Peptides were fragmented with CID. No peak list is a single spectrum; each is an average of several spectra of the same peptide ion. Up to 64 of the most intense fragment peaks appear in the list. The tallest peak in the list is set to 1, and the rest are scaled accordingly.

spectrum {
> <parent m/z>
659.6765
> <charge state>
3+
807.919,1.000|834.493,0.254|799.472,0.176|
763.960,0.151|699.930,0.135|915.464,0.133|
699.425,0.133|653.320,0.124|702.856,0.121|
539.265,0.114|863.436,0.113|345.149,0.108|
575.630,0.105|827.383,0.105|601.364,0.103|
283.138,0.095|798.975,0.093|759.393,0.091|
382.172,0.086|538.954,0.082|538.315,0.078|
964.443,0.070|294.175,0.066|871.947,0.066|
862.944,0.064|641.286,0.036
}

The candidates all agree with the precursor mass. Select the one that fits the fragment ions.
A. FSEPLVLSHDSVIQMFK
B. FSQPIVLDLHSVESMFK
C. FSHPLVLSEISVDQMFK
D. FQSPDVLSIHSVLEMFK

(B)
The b and y ions that match come to 3 for A, 11 for B, 3 for C and 4 for D.

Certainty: confident
Fragment ions: 294.175 y2, 641.286 y5, 827.383 y7, 964.443 y8, 539.265 y9++, 653.320 y11++, 702.856 y12++, 759.393 y13++, 807.919 y14++, 538.954 y14+++, 871.947 y15++, 915.464 y16++, 862.944 y15-H2O++, 863.436 y15-NH3++, 345.149 b3-H2O, 538.315 internal PIVLD